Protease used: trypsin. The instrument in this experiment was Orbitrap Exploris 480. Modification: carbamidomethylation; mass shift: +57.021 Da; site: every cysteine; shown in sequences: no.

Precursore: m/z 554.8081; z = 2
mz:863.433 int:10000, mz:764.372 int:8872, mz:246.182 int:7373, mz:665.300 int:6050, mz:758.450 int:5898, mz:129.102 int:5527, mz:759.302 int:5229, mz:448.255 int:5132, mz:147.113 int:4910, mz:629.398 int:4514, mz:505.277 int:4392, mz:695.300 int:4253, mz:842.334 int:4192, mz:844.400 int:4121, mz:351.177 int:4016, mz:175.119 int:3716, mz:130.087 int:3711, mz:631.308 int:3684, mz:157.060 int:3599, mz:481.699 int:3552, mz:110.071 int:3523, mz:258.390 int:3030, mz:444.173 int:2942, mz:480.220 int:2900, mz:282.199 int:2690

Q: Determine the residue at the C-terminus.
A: Lysine, written K.

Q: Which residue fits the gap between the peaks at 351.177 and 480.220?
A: The spacing comes out at 129.043. That corresponds to glutamate (E), residue mass 129.043.

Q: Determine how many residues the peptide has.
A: Number of residues: 12.

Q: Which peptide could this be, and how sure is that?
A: VGGHEGAGVVVK (99%)

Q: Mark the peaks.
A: 110.071 is H immonium | 129.102 is a2 | 130.087 is y1-NH3 | 147.113 is y1 | 246.182 is y2 | 351.177 is b4 | 448.255 is y9 2+ | 480.220 is b5 | 505.277 is y11 2+ | 629.398 is y7 | 665.300 is b8 | 758.450 is y8 | 764.372 is b9 | 863.433 is b10